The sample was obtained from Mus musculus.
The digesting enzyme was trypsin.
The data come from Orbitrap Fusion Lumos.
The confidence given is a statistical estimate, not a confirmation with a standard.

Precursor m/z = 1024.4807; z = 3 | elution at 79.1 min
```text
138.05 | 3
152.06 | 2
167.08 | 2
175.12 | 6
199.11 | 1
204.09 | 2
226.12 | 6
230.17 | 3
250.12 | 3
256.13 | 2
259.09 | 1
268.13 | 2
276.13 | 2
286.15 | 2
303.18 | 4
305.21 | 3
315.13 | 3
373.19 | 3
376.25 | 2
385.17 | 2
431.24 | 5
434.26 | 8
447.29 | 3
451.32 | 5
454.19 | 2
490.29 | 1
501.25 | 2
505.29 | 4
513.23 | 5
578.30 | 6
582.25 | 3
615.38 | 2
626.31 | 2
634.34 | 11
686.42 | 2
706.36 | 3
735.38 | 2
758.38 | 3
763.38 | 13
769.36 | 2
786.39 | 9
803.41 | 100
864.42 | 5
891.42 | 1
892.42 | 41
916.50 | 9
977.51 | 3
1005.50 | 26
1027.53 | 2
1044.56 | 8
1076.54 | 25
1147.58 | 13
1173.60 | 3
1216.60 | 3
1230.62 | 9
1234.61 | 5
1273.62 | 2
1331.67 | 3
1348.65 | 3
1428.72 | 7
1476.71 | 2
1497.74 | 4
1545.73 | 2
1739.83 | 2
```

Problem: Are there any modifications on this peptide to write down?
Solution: Yes, namely a TMTpro tag on the N-terminus and phosphorylation on S13.

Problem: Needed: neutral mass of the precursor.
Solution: Using (m/z − 1.00728) × 3, the mass is 3070.420 Da.

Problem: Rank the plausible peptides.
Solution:
- [TMTpro]-EAEEELAASGGQS[Phospho]PTGEQIPQFQQR: confident

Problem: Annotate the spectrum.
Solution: 803.41 = y6; 892.42 = b5; 1005.50 = b6; 1076.54 = b7; 1147.58 = b8; 763.38 = b4; 634.34 = b3; 1230.62 = y10; 916.50 = y7; 786.39 = y6-NH3; 434.26 = b1; 1044.56 = y8; 1428.72 = y12; 578.30 = y4; 175.12 = y1; 226.12 = internal PQ; 1234.61 = b9; 431.24 = y3; 864.42 = a5; 513.23 = internal PTGEQ; 505.29 = b2; 303.18 = y2; 1497.74 = y13-H3PO4; 1348.65 = b11; 373.19 = internal PQF; 1331.67 = y11; 706.36 = y5; 305.21 = tag ion; 1173.60 = y9; 1216.60 = b9-H2O; 977.51 = a6; 315.13 = internal GEQ; 385.17 = internal PTGE; 1545.73 = b13-H3PO4; 286.15 = y2-NH3; 1476.71 = b12; 501.25 = internal PQFQ; 626.31 = internal PTGEQI; 1739.83 = y16-H3PO4; 256.13 = internal PTG; 735.38 = a4; 1027.53 = y8-NH3; 1273.62 = b10-H2O; 276.13 = internal QF; 199.11 = internal PT; 259.09 = internal EE

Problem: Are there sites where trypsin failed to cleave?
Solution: It has none.

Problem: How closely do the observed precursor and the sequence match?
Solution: The expected m/z is 1024.4808, making the error -0.1 ppm.